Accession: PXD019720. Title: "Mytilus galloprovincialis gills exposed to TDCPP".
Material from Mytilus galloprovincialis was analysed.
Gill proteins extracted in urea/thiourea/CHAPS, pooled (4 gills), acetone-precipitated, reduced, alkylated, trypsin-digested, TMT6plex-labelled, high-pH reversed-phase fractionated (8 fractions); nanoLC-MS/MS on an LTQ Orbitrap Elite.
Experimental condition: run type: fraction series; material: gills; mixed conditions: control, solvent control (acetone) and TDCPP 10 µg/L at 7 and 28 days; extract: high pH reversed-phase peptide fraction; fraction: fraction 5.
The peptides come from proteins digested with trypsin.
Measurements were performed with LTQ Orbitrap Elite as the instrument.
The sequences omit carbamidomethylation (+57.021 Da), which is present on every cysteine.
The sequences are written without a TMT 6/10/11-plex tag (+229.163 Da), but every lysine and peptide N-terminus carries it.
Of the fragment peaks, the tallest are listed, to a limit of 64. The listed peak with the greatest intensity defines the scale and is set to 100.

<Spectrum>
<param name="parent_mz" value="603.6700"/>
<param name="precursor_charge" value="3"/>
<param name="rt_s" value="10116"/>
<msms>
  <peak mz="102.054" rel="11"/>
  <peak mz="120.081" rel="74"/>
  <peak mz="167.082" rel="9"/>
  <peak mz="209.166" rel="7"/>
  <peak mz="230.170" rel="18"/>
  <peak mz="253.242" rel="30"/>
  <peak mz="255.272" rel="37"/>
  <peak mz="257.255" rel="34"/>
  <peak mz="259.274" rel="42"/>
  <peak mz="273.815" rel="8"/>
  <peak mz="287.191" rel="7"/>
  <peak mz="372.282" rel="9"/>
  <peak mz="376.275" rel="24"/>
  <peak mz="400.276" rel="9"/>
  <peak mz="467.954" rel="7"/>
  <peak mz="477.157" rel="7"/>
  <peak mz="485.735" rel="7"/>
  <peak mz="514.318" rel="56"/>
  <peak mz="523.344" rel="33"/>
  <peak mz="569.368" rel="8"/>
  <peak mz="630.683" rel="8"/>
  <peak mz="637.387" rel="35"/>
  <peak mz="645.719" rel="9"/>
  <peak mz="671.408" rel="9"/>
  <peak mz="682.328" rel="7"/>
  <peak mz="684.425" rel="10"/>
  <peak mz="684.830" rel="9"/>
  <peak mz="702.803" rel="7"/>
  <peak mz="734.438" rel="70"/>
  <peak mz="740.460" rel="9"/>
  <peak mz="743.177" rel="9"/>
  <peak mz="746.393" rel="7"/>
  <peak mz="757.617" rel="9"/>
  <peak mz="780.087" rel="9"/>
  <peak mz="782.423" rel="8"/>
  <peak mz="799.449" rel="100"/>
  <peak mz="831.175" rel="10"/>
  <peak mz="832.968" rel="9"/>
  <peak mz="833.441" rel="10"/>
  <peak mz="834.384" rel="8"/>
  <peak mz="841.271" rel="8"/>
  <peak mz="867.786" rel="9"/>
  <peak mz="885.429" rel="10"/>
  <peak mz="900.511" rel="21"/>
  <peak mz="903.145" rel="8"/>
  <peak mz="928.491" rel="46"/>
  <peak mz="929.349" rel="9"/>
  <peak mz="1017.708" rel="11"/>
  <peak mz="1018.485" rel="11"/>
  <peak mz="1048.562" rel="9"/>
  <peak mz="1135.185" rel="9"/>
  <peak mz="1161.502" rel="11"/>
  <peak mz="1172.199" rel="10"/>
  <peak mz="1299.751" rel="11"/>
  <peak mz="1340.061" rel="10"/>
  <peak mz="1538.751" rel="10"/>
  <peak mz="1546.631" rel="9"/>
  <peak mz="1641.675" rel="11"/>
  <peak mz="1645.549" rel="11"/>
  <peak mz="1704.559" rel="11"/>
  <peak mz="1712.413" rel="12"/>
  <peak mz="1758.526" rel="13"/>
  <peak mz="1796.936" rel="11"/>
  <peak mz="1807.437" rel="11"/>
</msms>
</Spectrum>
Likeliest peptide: GINLGDEFPNFK (confident)
Mods: only the fixed ones | Elemental formula: C78[13C]8H131N17[15N]2O23 | Mass error: +0.4 ppm | Matched intensity: 47% | Bonds covered: 10 of 11 | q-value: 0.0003 | Protein: Peroxiredoxin 6, 1-Cys peroxiredoxin (MGAL_10B004040, A0A8B6FA66) | Organism: Mytilus galloprovincialis | Observed mass: 1807.988 Da | Stretches of unproven order: L4-G5
Fragment annotation:
799.449  b6
120.081  imm. F
734.438  y4
514.318  b3
928.491  b7
637.387  y3
523.344  y2
376.275  y1
230.170  whole tag
102.054  imm. E
684.425  b5
372.282  a2
400.276  b2
782.423  b6-NH3
287.191  b1